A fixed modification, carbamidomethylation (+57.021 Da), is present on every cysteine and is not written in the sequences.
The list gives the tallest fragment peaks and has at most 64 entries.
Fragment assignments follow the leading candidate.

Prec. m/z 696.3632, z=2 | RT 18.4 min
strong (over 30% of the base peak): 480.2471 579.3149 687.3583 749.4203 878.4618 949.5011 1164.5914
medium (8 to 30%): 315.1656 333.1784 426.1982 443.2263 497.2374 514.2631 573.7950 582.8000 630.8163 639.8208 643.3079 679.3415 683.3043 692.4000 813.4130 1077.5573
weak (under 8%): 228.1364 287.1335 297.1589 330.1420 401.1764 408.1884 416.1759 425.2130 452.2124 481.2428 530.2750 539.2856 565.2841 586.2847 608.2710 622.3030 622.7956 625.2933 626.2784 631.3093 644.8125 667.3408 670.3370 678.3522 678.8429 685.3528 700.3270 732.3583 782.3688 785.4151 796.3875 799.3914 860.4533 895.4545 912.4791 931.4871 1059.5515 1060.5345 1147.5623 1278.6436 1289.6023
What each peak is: {"333.1784": "y3 +DAK", "480.2471": "y4 +F", "579.3149": "y5 +V", "692.4000": "y6 +I", "749.4203": "y7 +G", "878.4618": "y8 +E", "949.5011": "y9 +A", "1077.5573": "y10 +Q", "539.2856": "y10^2+", "1164.5914": "y11 +S", "582.8000": "y11^2+", "1278.6436": "y12 +N", "639.8208": "y12^2+", "228.1364": "b2 +LN", "315.1656": "b3 +S", "443.2263": "b4 +Q", "514.2631": "b5 +A", "643.3079": "b6 +E", "700.3270": "b7 +G", "813.4130": "b8 +I", "912.4791": "b9 +V", "1059.5515": "b10 +F", "860.4533": "y8-18", "931.4871": "y9-18", "1060.5345": "y10-17", "530.2750": "y10-18^2+", "1147.5623": "y11-17", "573.7950": "y11-18^2+", "630.8163": "y12-18^2+", "631.3093": "y12-17^2+", "297.1589": "b3-18", "425.2130": "b4-18", "426.1982": "b4-17", "497.2374": "b5-17", "625.2933": "b6-18", "626.2784": "b6-17", "683.3043": "b7-17", "796.3875": "b8-17", "895.4545": "b9-17", "785.4151": "a8", "687.3583": "precursor-18^2+", "287.1335": "int SQA", "330.1420": "int NSQ", "401.1764": "int NSQA", "416.1759": "int SQAE"}
Best candidate: LNSQAEGIVFDAK
Match probability: 0.99
Molecular formula: C61H98N16O21; Monoisotopic mass: 1390.7092 Da; Error: +1.9 ppm; Backbone bonds with an ion: 10 of 12; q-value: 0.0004; Observed mass: 1390.712 Da

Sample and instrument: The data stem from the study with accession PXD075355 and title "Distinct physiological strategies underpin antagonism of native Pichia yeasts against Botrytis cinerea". Organisms in this study: Pichia kudriavzevii and Pichia kluyveri. The sample: material: cells from culture; treatment: mono-culture. The proteins underwent trypsin digestion. MS used: timsTOF Pro.